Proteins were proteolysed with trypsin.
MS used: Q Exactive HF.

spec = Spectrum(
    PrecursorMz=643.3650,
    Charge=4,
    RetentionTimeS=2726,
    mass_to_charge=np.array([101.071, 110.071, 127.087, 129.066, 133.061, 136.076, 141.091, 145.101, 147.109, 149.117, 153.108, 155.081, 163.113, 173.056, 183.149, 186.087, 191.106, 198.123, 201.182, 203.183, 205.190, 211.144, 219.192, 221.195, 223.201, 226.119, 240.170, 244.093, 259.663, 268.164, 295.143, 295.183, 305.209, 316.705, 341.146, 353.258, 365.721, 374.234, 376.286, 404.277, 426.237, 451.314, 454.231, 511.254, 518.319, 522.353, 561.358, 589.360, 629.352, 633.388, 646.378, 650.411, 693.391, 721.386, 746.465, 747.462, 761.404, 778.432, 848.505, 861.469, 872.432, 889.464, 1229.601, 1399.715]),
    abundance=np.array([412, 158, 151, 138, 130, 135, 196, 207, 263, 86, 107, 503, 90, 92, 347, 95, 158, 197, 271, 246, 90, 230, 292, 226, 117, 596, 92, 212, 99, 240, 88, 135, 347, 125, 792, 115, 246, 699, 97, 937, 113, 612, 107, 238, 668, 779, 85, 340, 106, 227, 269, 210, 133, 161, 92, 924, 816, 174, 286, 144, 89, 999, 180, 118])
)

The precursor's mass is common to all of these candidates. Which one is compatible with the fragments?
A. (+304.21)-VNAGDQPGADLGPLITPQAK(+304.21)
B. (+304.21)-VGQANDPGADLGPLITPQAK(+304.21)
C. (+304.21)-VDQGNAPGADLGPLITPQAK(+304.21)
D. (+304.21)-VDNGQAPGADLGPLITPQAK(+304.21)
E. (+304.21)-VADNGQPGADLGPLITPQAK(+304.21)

(+304.21)-VNAGDQPGADLGPLITPQAK(+304.21) (A). Matches among the b and y ions: 14 for A, 11 for B, 10 for C, 10 for D and 11 for E.

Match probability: 0.99
Peak annotations:
- y1, 451.314
- y2, 522.353
- y3, 650.411
- y4, 747.462
- y4++, 374.234
- y5, 848.505
- b1, 404.277
- b2, 518.319
- b3, 589.360
- b4, 646.378
- b5, 761.404
- b6, 889.464
- b10, 1229.601
- b12, 1399.715
- y3-NH3, 633.388
- y4-NH3++, 365.721
- b4-NH3, 629.352
- b6-NH3, 872.432
- a1, 376.286
- a3, 561.358
- a6, 861.469
- internal PG-CO, 127.087
- internal AG, 129.066
- internal PG, 155.081
- internal GD, 173.056
- internal PL-CO, 183.149
- internal NA, 186.087
- internal QP-CO, 198.123
- internal PL, 211.144
- internal QP, 226.119
- internal DQ, 244.093
- internal LGP, 268.164
- internal DQP, 341.146
- imm. Q, 101.071
- cleaved tag, 305.209